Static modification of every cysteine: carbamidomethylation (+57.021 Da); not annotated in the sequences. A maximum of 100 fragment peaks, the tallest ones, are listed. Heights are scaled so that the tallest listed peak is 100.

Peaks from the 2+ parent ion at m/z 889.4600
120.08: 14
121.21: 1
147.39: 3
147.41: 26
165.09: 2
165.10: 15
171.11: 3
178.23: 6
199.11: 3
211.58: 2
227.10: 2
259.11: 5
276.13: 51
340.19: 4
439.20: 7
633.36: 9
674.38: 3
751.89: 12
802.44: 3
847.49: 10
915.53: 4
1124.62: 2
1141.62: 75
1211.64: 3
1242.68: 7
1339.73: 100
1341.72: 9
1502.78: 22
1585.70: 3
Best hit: FQYPTPELQEELRK
P(correct): 99%
Mods: none; Calculated monoisotopic mass: 1776.9046 Da; Explained intensity: 78%; Specificity: one end was not made by the enzyme
Annotated peaks:
  1339.73 y11
  1141.62 y9
  276.13 b2
  1502.78 y12
  120.08 F immonium
  751.89 y12²⁺
  439.20 b3
  1242.68 y10
  259.11 b2-NH3
  340.19 int PEL
  915.53 y7
  171.11 int PT-CO
  199.11 int PT
  802.44 y6
  674.38 y5
  227.10 int PE

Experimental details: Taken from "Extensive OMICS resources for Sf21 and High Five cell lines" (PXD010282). Species listed for the study: Spodoptera frugiperda and Trichoplusia ni. Experimental condition: strain: High Five; material: cells; extract: tryptic peptides, high pH reversed-phase prefractionated; method: MaxQuant Andromeda peak list, HCD FTMS. The proteins had been digested by trypsin. Fragments with a clear isotope pattern were recalculated as singly charged ions.